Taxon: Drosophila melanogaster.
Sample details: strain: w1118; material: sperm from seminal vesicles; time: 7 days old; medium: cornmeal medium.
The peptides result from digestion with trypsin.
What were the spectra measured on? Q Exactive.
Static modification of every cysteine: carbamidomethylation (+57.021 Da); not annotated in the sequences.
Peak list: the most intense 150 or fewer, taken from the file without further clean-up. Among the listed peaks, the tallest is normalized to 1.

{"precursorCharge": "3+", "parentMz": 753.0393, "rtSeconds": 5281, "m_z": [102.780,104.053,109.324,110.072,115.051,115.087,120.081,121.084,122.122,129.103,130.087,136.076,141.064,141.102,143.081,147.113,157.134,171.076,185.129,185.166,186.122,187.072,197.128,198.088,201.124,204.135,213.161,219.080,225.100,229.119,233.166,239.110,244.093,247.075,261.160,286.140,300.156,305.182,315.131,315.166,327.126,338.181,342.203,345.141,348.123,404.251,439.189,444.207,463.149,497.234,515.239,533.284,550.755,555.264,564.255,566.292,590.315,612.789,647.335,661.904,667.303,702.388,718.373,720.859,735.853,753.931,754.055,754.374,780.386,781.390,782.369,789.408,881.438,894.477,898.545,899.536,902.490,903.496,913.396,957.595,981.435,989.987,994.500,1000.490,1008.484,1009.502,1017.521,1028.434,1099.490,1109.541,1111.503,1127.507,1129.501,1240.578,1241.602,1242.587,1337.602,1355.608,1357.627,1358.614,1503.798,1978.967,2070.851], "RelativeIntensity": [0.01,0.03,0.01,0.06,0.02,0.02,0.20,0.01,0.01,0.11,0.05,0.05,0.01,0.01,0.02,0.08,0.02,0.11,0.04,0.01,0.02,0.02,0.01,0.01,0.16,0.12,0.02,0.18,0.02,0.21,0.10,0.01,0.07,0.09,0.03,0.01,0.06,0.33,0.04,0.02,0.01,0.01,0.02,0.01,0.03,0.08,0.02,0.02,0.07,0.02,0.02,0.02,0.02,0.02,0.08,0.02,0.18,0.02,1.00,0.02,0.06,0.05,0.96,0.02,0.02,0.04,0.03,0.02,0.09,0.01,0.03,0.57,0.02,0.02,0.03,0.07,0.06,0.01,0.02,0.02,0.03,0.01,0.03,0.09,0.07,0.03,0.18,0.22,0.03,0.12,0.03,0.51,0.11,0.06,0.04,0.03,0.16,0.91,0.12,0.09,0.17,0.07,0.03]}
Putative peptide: DMTDILHSDVIDLAAGGEVTGK
Probability correct: 0.99
Mods: none
Chemical formula: C95H157N25O36S
Theoretical neutral mass: 2256.0944 Da
Precursor error: +0.7 ppm
Intensity explained: 75%
Cleavages seen: 16 of 21
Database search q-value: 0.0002
Taxon: Drosophila melanogaster
Neutral mass: 2256.096 Da
Stretches of unproven order: D1-M2, I5-S8, G17-E18
What each peak is:
y7	647.335
y8	718.373
b12	1355.608
y9	789.408
b10	1127.507
y3	305.182
b9	1028.434
DI internal	229.119
y11	1017.521
y6	590.315
a2	219.080
VT internal	201.124
b12-H2O	1337.602
y2	204.135
y1-H2O	129.103
y11-NH3	1000.490
b2	247.075
y1	147.113
y4	404.251
b10²⁺	564.255
b4	463.149
GGE internal	244.093
b11	1240.578
DLA internal	300.156
y10	902.490
immonium H	110.072
y1-NH3	130.087
AGGE internal	315.131
LA internal	185.129
immonium M	104.053
b3	348.123
AA-CO internal	115.087
AA internal	143.081
GE internal	187.072
y7-H2O²⁺	315.166
VI internal	213.161
b8	913.396
LA-CO internal	157.134
HS internal	225.100
y2-H2O	186.122
GG internal	115.051
DIL internal	342.203
LHS internal	338.181
GEV internal	286.140
VI-CO internal	185.166
y10 iso1	903.496